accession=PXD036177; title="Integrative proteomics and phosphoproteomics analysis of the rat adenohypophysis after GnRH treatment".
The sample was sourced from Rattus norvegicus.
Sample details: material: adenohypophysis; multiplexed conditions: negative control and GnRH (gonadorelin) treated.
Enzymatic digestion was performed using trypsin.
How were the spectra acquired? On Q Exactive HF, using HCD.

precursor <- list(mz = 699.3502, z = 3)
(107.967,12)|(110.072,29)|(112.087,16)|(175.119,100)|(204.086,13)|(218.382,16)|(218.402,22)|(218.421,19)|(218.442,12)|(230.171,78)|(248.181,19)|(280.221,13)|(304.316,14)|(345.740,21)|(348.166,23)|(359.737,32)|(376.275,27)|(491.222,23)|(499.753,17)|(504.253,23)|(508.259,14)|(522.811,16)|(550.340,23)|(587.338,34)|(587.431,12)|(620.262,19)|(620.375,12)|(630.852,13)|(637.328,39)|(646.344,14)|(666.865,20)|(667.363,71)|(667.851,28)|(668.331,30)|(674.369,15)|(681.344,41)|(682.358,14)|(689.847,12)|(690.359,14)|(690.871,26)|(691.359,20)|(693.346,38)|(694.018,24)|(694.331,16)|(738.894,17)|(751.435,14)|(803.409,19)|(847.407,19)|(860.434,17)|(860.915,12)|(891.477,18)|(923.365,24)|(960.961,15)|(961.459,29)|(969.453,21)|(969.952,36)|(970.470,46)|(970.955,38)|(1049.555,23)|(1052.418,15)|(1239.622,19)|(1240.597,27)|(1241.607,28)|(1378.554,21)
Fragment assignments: R-NH3 immonium (112.087) | y1 (175.119) | cleaved tag (230.171) | b2(2+) (359.737) | y4 (491.222) | b6(2+) (522.811) | b7(2+) (587.338) | b1 (587.431) | y5 (620.262) | b8(2+) (630.852) | b9(2+) (674.369) | parent-H2O(3+) (693.346) | b10(2+) (738.894) | b11(2+) (803.409) | b12(2+) (860.434) | y8 (923.365) | b14(2+) (961.459) | y9 (1052.418) | y13 (1378.554)
Call: [TMT6plex]-K[TMT6plex]MPGTAESSEENSDR
How sure: firm, 99%
Competing matches: -
Mods: a TMT 6/10/11-plex tag on the N-terminus and a TMT 6/10/11-plex tag on K1; Elemental formula: C79[13C]8H144N22[15N]2O33S; Calculated monoisotopic mass: 2095.0257 Da; Share of listed intensity explained: 35%; Cleavages seen: 10 of 14; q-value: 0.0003; Order not shown by the fragments: P3-A6, S13-D14